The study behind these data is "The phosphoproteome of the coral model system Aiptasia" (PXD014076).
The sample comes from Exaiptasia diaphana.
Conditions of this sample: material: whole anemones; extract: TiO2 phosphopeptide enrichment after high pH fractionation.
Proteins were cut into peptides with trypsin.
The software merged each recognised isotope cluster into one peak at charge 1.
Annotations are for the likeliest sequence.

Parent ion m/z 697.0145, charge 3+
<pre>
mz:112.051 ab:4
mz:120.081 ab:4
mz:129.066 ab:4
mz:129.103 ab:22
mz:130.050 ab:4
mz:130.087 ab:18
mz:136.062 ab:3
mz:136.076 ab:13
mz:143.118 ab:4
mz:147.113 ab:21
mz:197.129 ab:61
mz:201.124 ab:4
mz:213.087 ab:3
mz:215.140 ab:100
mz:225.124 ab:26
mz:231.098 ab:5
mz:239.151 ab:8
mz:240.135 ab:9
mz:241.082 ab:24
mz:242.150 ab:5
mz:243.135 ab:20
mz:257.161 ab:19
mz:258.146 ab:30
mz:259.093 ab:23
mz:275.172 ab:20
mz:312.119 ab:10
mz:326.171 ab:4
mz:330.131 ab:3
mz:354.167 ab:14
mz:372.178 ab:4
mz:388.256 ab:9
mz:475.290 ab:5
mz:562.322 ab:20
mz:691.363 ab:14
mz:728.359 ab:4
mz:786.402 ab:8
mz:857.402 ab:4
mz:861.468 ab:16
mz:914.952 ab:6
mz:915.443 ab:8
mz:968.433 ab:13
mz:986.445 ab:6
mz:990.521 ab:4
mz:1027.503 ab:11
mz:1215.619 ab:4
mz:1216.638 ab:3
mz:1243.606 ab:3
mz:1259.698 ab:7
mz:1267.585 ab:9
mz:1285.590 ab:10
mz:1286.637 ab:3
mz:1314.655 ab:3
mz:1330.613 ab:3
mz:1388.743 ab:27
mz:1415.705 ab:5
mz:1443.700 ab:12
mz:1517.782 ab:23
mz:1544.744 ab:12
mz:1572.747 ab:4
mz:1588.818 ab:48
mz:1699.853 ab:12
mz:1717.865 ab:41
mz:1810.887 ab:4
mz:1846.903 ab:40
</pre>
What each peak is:
147.11	y_1 +K
275.17	y_2 +Q
388.26	y_3 +L
475.29	y_4 +S
562.32	y_5 +S
691.36	y_6 +E
861.47	y_8 +GL
990.52	y_9 +E
1259.70	y_11 +RI
1388.74	y_12 +E
1517.78	y_13 +E
1588.82	y_14 +A
1717.87	y_15 +E
1846.90	y_16 +E
243.14	b_2 +EL
372.18	b_3 +E
986.45	b_8
1285.59	b_11 +IEG
129.10	y_1-H2O
130.09	y_1-NH3
257.16	y_2-H2O
258.15	y_2-NH3
786.40	y_14-NH3^2
1699.85	y_15-H2O
914.95	y_16-H2O^2
915.44	y_16-NH3^2
225.12	b_2-H2O
354.17	b_3-H2O
968.43	b_8-H2O
1267.59	b_11-H2O
215.14	a_2
201.12	SL internal
231.10	EE-CO internal
241.08	EE-H2O internal
242.15	LQ internal
259.09	EE internal
312.12	EEA-H2O internal
330.13	EEA internal
Best candidate: ELEEAEERIEGLESSLQK (confidence 99%)
Precursor mass error: -0.3 ppm
Bonds covered: 16 of 17